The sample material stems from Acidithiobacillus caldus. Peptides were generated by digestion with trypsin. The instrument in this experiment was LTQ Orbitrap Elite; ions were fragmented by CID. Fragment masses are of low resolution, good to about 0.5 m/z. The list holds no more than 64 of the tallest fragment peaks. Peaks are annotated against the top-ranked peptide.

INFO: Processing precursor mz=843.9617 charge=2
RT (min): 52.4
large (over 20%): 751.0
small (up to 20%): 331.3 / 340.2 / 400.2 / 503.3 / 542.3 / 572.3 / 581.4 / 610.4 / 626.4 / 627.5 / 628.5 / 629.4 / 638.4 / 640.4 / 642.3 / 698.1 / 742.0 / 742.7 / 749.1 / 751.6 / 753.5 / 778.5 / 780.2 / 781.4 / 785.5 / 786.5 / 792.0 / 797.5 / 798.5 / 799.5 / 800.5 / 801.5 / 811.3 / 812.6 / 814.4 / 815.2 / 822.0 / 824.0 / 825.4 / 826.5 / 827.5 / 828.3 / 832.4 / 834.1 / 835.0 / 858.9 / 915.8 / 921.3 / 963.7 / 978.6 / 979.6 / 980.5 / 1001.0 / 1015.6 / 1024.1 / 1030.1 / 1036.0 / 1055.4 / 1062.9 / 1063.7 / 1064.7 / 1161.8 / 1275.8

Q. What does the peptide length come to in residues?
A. Length: 16 residues.

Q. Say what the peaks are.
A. 751.0 = y14^2 | 1161.8 = y10 | 835.0 = precursor-H2O^2 | 963.7 = y8 | 800.5 = y15^2 | 640.4 = y5 | 638.4 = y11^2

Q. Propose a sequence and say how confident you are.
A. SVPGANPTPLLHAWAR
Est. probability: 0.99

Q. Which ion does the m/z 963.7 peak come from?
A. mz=963.7; ion=y8; description=the last 8 residues (PLLHAWAR), charge 1+

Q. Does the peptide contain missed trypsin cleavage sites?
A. Missed sites: 0.